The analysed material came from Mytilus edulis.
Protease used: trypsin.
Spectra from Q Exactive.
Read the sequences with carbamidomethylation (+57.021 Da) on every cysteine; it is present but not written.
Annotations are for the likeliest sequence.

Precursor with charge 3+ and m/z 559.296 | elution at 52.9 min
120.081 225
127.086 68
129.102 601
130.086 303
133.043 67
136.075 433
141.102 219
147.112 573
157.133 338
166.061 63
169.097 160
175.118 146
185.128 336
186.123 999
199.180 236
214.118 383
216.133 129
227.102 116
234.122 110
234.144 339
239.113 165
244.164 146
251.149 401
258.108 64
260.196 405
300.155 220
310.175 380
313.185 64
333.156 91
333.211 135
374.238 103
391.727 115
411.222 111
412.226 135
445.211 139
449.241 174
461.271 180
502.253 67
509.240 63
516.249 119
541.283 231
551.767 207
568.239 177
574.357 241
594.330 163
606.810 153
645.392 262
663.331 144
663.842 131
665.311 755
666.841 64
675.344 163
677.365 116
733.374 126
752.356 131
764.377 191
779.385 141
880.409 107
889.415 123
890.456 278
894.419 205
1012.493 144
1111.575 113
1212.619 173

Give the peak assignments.
a2 at 186.123 | y1-H2O at 129.102 | y1 at 147.112 | LH internal at 251.149 | b2 at 214.118 | b3-NH3 at 310.175 | y2 at 234.144 | AI-CO internal at 157.133 | AI internal at 185.128 | y1-NH3 at 130.086 | y6 at 645.392 | y5 at 574.357 | b10^2+ at 551.767 | b8 at 894.419 | y4 at 461.271 | y8^2+ at 449.241 | y11 at 1212.619 | HT internal at 239.113 | y12^2+ at 675.344 | y11^2+ at 606.810 | b12-H2O^2+ at 663.331 | y9 at 1012.493 | y3 at 333.211 | y2-H2O at 216.133 | b9^2+ at 516.249 | y7^2+ at 391.727 | y10 at 1111.575 | AIQ internal at 313.185

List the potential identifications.
NVLHTVDDHAIQVSK (high)

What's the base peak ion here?
m/z 186.123 is assigned as a2, that is, the first 2 residues (NV), charge 1+, minus CO.

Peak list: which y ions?
y1, y2, y3, y4, y5, y6, y7, y8, y9, y10, y11 and y12.